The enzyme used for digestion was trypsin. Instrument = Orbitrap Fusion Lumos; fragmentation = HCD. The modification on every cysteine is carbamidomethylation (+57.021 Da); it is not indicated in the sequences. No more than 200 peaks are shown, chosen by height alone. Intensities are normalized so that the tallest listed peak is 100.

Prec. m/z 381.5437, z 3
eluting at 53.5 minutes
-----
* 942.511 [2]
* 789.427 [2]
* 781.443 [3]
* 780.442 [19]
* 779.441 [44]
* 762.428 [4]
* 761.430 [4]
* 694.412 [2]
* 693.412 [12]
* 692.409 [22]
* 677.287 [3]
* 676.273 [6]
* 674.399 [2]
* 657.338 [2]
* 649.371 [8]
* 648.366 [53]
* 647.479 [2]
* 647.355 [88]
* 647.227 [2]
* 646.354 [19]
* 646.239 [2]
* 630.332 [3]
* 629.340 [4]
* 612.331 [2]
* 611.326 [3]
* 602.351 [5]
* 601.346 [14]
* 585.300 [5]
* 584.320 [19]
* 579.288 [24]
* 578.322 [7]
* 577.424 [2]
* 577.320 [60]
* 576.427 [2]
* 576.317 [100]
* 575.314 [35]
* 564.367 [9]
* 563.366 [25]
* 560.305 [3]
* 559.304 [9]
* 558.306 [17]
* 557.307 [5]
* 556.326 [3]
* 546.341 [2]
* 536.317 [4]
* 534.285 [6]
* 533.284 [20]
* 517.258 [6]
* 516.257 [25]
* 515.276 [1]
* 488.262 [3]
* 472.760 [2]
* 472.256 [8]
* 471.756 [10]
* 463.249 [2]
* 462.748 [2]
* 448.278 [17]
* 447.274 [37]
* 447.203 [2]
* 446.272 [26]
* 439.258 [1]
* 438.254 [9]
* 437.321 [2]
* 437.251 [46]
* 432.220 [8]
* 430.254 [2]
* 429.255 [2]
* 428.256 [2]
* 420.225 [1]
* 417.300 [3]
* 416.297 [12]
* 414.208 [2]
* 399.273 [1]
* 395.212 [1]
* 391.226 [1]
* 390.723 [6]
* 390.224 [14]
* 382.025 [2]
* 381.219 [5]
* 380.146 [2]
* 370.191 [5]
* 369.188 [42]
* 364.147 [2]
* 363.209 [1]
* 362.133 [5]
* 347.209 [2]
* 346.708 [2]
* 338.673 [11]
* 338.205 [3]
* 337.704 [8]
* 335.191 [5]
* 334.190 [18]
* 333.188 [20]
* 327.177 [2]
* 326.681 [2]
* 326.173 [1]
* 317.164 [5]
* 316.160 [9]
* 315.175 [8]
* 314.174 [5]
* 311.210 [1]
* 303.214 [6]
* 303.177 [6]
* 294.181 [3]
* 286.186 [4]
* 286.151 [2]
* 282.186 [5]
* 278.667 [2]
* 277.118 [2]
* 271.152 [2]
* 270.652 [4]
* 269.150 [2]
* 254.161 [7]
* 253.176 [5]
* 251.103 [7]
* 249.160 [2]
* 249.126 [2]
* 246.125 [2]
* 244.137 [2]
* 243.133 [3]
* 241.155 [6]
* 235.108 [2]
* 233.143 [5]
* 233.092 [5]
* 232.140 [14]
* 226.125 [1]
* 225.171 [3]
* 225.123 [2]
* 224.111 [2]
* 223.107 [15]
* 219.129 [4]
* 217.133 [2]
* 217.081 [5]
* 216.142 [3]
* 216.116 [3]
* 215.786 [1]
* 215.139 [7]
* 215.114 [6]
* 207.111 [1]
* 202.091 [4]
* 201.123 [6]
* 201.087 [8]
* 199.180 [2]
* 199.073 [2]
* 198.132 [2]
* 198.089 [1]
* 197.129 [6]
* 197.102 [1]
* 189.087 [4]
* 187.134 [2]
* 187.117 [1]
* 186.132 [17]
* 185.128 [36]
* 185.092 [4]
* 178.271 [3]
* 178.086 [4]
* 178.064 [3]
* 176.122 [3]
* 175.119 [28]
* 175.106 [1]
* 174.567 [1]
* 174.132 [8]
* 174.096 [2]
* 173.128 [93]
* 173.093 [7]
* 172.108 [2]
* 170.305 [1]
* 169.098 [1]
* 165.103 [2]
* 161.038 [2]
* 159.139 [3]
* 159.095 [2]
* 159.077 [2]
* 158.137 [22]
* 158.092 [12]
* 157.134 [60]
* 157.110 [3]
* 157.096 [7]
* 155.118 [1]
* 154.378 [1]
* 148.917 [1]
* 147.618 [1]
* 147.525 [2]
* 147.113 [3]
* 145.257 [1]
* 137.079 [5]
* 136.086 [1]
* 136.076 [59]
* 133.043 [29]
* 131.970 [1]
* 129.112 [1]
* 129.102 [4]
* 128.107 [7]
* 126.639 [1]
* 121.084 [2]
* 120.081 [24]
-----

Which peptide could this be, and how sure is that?
* SIYSEFLKR (99%)

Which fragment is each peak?
175.119 is y1; 303.214 is y2; 416.297 is y3; 563.366 is y4; 282.186 is y4^2; 692.409 is y5; 346.708 is y5^2; 779.441 is y6; 390.224 is y6^2; 942.511 is y7; 471.756 is y7^2; 201.123 is b2; 157.110 is y1-H2O; 158.092 is y1-NH3; 286.186 is y2-NH3; 399.273 is y3-NH3; 546.341 is y4-NH3; 674.399 is y5-H2O; 337.704 is y5-H2O^2; 761.430 is y6-H2O; 462.748 is y7-H2O^2; 173.128 is a2; 362.133 is internal-YSE-H2O; 364.147 is internal-SEF; 380.146 is internal-YSE; 120.081 is imm(F); 129.112 is imm(R); 136.076 is imm(Y); 121.084 is imm(F)+i; 137.079 is imm(Y)+i; 159.095 is y1-NH3+i; 174.132 is a2+i; 176.122 is y1+i; 338.205 is y5-H2O^2+i; 347.209 is y5^2+i; 390.723 is y6^2+i; 391.226 is y6^2+2i; 417.300 is y3+i; 472.256 is y7^2+i; 472.760 is y7^2+2i; 564.367 is y4+i; 693.412 is y5+i; 694.412 is y5+2i; 762.428 is y6-H2O+i; 780.442 is y6+i; 781.443 is y6+2i